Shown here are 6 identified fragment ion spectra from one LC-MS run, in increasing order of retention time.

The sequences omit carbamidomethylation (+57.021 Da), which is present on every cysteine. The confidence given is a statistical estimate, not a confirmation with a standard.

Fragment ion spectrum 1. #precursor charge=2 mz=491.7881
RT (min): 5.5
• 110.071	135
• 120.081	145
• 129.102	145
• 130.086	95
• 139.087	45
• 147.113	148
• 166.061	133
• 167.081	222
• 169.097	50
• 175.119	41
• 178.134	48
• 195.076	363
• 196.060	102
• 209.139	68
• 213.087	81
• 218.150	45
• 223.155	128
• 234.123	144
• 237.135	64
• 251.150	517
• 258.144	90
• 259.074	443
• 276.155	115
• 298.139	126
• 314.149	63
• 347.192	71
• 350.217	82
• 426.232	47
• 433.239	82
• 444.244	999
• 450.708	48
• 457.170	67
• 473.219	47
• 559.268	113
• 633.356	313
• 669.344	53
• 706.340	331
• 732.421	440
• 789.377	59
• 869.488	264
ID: LHVSITNAK, 99%
Formula: C43H75N13O13
Peak annotations:
immonium H	110.07
y1-H2O	129.10
y1-NH3	130.09
y1	147.11
y2	218.15
a2	223.16
b2	251.15
b3	350.22
y4	433.24
y6	633.36
y7	732.42
y8	869.49

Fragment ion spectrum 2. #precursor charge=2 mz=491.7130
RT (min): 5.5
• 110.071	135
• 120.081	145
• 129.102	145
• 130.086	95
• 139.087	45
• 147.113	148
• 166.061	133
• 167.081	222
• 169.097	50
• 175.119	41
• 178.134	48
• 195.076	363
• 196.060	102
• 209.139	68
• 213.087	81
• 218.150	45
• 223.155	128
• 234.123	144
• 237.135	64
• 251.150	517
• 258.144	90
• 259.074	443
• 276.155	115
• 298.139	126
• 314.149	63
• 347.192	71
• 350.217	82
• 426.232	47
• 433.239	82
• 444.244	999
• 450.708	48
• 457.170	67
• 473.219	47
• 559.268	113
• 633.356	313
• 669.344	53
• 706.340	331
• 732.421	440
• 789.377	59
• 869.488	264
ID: EM(ox)FDPAEK, 99%
Formula: C42H63N9O16S
Peak annotations:
immonium F	120.08
y1-H2O	129.10
y1-NH3	130.09
y1	147.11
b2-CH4SO	213.09
y2-H2O	258.14
b2-H2O	259.07
y2	276.16
PAE internal	298.14
y3	347.19
y4-H2O	426.23
y4	444.24
y5	559.27
y6	706.34
y7-CH4SO	789.38
Likely also present: LHVSITNAK, charge 2, m/z 491.79; its peaks: y2 218.15, b2 251.15, b3 350.22, y4 433.24, y6 633.36, y7 732.42, y8 869.49

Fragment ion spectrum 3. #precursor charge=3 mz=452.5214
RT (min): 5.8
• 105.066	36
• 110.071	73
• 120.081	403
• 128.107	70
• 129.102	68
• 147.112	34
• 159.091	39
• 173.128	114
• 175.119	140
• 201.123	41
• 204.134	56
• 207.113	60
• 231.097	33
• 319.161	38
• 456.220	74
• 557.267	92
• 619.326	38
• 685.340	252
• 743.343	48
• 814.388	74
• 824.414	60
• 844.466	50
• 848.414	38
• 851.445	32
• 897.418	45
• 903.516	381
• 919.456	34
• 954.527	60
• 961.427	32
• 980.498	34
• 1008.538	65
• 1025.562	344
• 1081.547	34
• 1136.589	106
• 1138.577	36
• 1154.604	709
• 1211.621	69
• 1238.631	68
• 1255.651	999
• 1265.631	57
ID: FSCM(ox)AWTHDGK, 99%
Formula: C58H82N16O18S2
Peak annotations:
immonium H	110.07
immonium F	120.08
y1-H2O	129.10
y1	147.11
immonium W	159.09
y2	204.13
a2	207.11
y3	319.16
y4	456.22
y5	557.27
y6	743.34
y7	814.39
y8-CH4SO	897.42
y8	961.43

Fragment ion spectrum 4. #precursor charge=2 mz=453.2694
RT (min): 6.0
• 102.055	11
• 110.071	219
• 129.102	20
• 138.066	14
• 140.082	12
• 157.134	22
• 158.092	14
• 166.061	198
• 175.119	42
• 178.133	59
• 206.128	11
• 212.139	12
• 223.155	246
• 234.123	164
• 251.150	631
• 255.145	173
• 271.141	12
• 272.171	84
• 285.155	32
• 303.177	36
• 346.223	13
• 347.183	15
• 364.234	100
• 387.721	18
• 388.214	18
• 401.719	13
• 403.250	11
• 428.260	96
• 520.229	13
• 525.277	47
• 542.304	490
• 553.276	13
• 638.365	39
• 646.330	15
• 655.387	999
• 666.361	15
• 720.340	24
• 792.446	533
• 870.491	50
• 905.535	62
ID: LHLNGVPR, 99%
Formula: C40H68N14O10
Peak annotations:
immonium H	110.07
y1-NH3	158.09
y1	175.12
a2	223.16
b2	251.15
y2-NH3	255.15
NGV internal	271.14
y2	272.17
LNG internal	285.16
b3-H2O	346.22
b3	364.23
y7-NH3++	388.21
y4	428.26
y5-NH3	525.28
y5	542.30
y6-NH3	638.37
y6	655.39
y7	792.45
prec	905.54

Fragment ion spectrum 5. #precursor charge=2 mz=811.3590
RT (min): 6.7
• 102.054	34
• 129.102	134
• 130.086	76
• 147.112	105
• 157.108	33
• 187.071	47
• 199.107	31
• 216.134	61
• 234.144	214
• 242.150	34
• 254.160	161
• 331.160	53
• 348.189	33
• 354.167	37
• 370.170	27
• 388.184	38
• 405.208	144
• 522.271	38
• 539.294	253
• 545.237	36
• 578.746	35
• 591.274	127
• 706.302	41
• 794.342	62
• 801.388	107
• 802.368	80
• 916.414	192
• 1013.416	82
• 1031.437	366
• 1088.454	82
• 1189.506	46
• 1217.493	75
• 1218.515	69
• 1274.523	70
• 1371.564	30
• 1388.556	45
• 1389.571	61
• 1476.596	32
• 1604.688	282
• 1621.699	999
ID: RPGLDFDDDGEGNSK, 99%
Formula: C66H100N20O28
Peak annotations:
immonium E	102.05
y1-H2O	129.10
y1-NH3	130.09
y1	147.11
GE internal	187.07
y2-H2O	216.13
y2	234.14
b2	254.16
y3-NH3	331.16
y3	348.19
y4-NH3	388.18
y4	405.21
b5-NH3	522.27
b5	539.29
y6	591.27
y7	706.30
b7	801.39
b8	916.41
b9-H2O	1013.42
b9	1031.44
b10	1088.45
a11	1189.51
b11	1217.49
b12	1274.52
b13-NH3	1371.56
b13	1388.56
prec	1621.70

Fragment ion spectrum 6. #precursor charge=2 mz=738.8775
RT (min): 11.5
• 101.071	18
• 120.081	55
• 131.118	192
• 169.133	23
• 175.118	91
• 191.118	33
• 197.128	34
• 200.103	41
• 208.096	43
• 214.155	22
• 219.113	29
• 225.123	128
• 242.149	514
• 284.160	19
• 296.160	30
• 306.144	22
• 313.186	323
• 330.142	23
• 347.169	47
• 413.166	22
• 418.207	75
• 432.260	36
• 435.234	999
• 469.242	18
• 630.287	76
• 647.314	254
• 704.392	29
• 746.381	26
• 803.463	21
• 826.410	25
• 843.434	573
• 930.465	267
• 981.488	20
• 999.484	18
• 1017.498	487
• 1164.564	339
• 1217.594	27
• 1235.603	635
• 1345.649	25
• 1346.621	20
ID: LQAFSSPVPDPYR, 99%
Formula: C68H101N17O20
Peak annotations:
immonium Q	101.07
immonium F	120.08
PV-CO internal	169.13
y1	175.12
AF-CO internal	191.12
PV internal	197.13
QA internal	200.10
a2	214.16
AF internal	219.11
b2-NH3	225.12
b2	242.15
SPV internal	284.16
b3-NH3	296.16
AFS internal	306.14
b3	313.19
QAF internal	347.17
y3-NH3	418.21
y3	435.23
y5-NH3	630.29
y5	647.31
y6	746.38
y7-NH3	826.41
y7	843.43
y8	930.47
y9-H2O	999.48
y9	1017.50
y10	1164.56
y11-H2O	1217.59
y11	1235.60
y12-H2O	1345.65

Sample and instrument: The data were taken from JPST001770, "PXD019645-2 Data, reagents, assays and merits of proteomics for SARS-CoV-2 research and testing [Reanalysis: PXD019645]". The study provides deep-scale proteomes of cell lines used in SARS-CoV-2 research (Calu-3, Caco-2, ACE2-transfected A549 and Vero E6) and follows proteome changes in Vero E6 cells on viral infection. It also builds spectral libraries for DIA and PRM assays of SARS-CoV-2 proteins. Proteolysis: trypsin. For these measurements the instrument was Orbitrap Fusion Lumos.